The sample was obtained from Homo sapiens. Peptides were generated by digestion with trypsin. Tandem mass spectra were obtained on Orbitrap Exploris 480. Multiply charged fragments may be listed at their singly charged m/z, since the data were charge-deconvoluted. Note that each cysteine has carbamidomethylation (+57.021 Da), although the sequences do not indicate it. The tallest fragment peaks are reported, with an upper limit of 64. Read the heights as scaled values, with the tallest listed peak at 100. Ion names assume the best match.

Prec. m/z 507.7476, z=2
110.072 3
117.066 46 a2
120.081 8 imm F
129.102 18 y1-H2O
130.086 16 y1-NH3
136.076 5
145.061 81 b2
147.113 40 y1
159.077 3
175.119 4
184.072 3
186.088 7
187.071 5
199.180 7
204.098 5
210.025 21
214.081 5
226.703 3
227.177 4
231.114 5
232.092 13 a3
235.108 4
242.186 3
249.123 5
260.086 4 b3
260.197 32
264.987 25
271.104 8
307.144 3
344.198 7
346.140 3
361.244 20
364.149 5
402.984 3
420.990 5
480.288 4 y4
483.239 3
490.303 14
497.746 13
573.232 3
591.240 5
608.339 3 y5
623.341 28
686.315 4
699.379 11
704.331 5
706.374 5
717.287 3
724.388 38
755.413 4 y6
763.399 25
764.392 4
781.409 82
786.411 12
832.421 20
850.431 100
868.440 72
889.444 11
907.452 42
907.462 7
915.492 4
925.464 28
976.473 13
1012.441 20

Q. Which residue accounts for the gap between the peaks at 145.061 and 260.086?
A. Spacing 115.025 -> aspartate (D), residue mass 115.027.

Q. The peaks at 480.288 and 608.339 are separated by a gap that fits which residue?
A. The peaks are 128.051 apart, matching glutamine (Q) with residue mass 128.059.

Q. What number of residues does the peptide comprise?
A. 9 amino acid residues.

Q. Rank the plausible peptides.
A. SGDFQSFVK
Match probability: 99%
Competing matches: none in contention

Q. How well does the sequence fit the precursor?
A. The theoretical m/z is 507.7482, which gives an error of -1.1 ppm.

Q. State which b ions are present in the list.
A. b2 and b3.

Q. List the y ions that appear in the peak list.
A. y1, y4, y5 and y6.

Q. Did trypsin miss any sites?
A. None.